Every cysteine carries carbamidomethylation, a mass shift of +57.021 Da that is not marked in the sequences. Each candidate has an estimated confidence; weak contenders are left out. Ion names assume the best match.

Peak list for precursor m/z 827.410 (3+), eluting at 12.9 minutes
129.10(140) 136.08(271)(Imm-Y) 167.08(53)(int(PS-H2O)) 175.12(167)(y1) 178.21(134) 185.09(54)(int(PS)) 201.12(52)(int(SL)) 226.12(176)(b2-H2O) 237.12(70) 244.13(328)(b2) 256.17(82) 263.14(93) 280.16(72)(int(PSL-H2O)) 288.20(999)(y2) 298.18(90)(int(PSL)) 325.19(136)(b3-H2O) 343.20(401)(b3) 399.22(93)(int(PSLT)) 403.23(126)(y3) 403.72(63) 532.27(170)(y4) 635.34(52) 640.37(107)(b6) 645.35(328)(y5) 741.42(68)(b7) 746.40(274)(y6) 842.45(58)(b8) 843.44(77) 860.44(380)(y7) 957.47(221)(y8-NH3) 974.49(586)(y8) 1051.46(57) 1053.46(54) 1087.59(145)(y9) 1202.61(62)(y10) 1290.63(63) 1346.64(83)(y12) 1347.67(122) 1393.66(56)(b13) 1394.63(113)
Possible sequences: {"DKVPSLTTYEGSDLNNTLEDLR": 0.99}
Modified residues: none
Chemical formula: C105H170N28O41
Monoisotopic mass: 2479.2078 Da
Measured neutral mass: 2479.208 Da
Order taken from the database: D1-K2, P4-L6, Y9-E10, G11-S12

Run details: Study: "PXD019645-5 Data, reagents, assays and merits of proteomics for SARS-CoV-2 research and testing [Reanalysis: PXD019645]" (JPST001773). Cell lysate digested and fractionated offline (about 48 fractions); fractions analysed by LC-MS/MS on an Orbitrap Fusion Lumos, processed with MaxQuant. Cleavage enzyme: trypsin. The instrument used was Orbitrap Fusion Lumos.